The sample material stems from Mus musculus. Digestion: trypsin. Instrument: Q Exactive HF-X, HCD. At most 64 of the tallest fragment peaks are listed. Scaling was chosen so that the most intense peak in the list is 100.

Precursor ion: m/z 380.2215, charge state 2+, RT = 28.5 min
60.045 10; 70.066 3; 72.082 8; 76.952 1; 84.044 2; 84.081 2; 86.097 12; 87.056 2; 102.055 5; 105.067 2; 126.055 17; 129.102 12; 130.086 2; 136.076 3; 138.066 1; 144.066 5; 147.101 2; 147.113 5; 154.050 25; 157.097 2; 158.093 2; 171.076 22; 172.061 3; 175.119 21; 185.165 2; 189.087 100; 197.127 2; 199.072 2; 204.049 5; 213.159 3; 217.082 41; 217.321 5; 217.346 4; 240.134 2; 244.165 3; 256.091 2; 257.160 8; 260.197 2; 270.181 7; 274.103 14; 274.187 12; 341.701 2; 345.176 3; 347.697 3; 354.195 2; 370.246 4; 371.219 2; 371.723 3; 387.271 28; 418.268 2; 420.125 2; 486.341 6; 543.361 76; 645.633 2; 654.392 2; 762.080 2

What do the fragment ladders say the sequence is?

Precursor record: m/z 380.2215 | charge 2+ | neutral mass 758.428 Da.

y ions read from the C-terminal end; the starting point is water plus a proton (19.018):
y1 175.119: +156.101 = R
y2 274.187: +99.068 = V
y3 387.271: +113.084 = L/I
y4 486.341: +99.070 = V
y5 543.361: +57.020 = G
Whole peptide (MH+) minus the last y ion: 216.07 = a gap consistent with C + L/I, or D + T, or E + S

Starting from a proton (1.007), the b series reads from the N-terminus:
b2 217.082: +216.075 = a gap consistent with C + L/I, or D + T, or E + S
b3 274.103: +57.021 = G

Together the steps give <gap 216.075>GVLVR, with each open stretch written as its mass. L = Leu or Ile.

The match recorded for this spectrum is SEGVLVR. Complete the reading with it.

216.075 Da is SE, whose residues add up to 216.075.
The whole peptide comes to 758.429 Da, against 758.428 measured.

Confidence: very likely
Fragment ions:
- a1, 60.045
- Imm-V, 72.082
- Imm-E-H2O, 84.044
- Imm-L/I, 86.097
- Imm-E, 102.055
- internal GV-CO, 129.102
- internal GV, 157.097
- y1-NH3, 158.093
- y1, 175.119
- internal VL-CO, 185.165
- a2, 189.087
- b2-H2O, 199.072
- internal VL, 213.159
- b2, 217.082
- b3-H2O, 256.091
- y2-NH3, 257.160
- internal GVL, 270.181
- b3, 274.103
- y2, 274.187
- y3-NH3, 370.246
- precursor-H2O^2+, 371.219
- y3, 387.271
- y4, 486.341
- y5, 543.361
- y6-H2O, 654.392